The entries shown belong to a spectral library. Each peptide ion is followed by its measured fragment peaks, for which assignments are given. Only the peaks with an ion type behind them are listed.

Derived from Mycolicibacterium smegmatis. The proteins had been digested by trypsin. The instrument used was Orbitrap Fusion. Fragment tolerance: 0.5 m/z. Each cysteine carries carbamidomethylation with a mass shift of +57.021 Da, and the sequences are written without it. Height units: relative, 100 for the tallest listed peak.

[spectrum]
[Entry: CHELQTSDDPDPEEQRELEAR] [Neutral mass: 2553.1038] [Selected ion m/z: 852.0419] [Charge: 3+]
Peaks
(175.14, 10) "y1"
(246.20, 10) "y2"
(298.15, 26) "b2"
(409.18, 4) "b3-H2O"
(427.21, 16) "b3"
(451.38, 6) "y7 2+"
(540.32, 5) "b4"
(629.10, 100) "y10 2+"
(734.84, 16) "y12 2+"
(792.55, 4) "y13 2+"
(1064.87, 5) "y18 2+"
Estimated probability: 0.99

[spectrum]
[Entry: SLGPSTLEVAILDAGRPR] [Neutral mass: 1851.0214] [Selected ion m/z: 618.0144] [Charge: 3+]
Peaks
(157.13, 10) "y1-H2O"
(173.15, 100) "a2"
(175.09, 15) "y1"
(201.19, 21) "b2"
(272.18, 7) "y2"
(278.75, 14) "y5 2+"
(485.01, 16) "y9 2+"
(534.50, 21) "y10 2+"
(539.39, 6) "y5-NH3"
(556.38, 24) "y5"
(557.31, 9) "y5 13C"
(599.00, 27) "y11 2+"
(654.40, 6) "y6-NH3"
(655.70, 29) "y12 2+"
(706.22, 27) "y13 2+"
(749.74, 46) "y14 2+"
(798.25, 21) "y15 2+"
(817.68, 6) "y16-H2O 2+"
(826.74, 92) "y16 2+"
(830.43, 8) "b17-H2O 2+"
Estimated probability: 0.99

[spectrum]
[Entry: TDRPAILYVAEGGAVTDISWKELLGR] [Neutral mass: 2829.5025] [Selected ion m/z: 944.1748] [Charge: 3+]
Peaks
(136.08, 98) "immonium Y"
(159.05, 68) "immonium W"
(175.21, 50) "y1"
(214.10, 55) "y2-H2O"
(232.11, 50) "y2"
(458.39, 49) "y4"
(515.54, 72) "b9 2+ or y14 3+"
(672.43, 61) "b13 2+"
(715.41, 62) "y6"
(767.49, 49) "b7"
(901.53, 44) "y7"
(930.49, 62) "b8"
(988.69, 100) "y8"
(989.64, 61) "y8 13C"
(1029.55, 81) "b9"
(1030.59, 61) "b9 13C"
(1101.62, 62) "y9"
Estimated probability: 0.99

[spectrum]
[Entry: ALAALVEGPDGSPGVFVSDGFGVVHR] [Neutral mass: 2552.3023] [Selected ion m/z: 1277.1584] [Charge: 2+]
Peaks
(175.16, 42) "y1"
(185.18, 40) "b2"
(256.10, 88) "b3"
(299.26, 32) "a4"
(312.13, 24) "y2"
(327.23, 100) "b4"
(411.23, 20) "y3"
(412.32, 28) "a5"
(440.30, 75) "b5"
(441.20, 26) "b5 13C"
(510.37, 16) "y4"
(539.32, 24) "b6"
(567.33, 15) "y5"
(737.18, 26) "y14 2+"
(771.45, 76) "y7"
(772.43, 40) "y7 13C"
(886.51, 14) "y8"
(973.45, 22) "y9"
(974.53, 17) "y9 13C"
(1072.52, 21) "y10"
(1219.57, 22) "y11"
(1220.73, 21) "y11 13C"
Estimated probability: 0.99